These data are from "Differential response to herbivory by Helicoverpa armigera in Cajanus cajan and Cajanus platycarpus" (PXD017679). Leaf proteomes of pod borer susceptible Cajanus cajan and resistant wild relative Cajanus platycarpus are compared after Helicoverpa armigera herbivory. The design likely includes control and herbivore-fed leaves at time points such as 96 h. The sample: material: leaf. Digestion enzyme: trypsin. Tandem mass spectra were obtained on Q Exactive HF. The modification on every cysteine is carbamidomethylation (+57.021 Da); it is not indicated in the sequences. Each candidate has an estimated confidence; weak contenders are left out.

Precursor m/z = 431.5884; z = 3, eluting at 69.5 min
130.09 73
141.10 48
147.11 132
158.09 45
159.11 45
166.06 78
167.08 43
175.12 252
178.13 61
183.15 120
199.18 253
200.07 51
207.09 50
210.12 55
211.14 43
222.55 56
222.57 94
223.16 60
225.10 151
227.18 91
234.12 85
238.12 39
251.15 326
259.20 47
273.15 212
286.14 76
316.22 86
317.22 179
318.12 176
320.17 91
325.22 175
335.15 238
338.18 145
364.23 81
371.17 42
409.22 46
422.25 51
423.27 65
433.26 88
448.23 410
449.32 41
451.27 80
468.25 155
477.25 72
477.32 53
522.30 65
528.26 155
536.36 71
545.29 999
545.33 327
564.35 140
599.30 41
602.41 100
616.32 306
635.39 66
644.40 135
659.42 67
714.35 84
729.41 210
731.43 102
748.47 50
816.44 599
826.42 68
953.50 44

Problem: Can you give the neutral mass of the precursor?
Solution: 1291.743 Da, where the mass equals 3 times (m/z − 1.00728).

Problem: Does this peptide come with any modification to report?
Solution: No, none.

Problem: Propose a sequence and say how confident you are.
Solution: LLLHSIAPLCR
Match probability: 0.99
Other candidates: n/a

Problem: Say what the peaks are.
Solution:
m/z 175.12: y1
m/z 335.15: y2
m/z 448.23: y3
m/z 545.29: y4
m/z 273.15: y4^2
m/z 616.32: y5
m/z 729.41: y6
m/z 816.44: y7
m/z 953.50: y8
m/z 477.25: y8^2
m/z 227.18: b2
m/z 477.32: b4
m/z 564.35: b5
m/z 748.47: b7
m/z 158.09: y1-17
m/z 318.12: y2-17
m/z 528.26: y4-17
m/z 599.30: y5-17
m/z 468.25: y8-18^2
m/z 659.42: b6-18
m/z 199.18: a2
m/z 449.32: a4
m/z 536.36: a5
m/z 183.15: internal PL-28
m/z 207.09: internal HS-18
m/z 211.14: internal PL
m/z 223.16: internal LH-28
m/z 225.10: internal HS
m/z 251.15: internal LH
m/z 320.17: internal LHS-18
m/z 338.18: internal LHS
m/z 364.23: internal LLH
m/z 371.17: internal PLC
m/z 409.22: internal HSIA
m/z 451.27: internal LLHS

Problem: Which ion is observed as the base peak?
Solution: m/z 545.29 is due to y4, that is, the last 4 residues (PLCR), charge 1+.

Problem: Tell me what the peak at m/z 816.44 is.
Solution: m/z 816.44 = y7; the last 7 residues (SIAPLCR), charge 1+.

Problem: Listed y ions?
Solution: y1, y2, y3, y4, y5, y6, y7 and y8.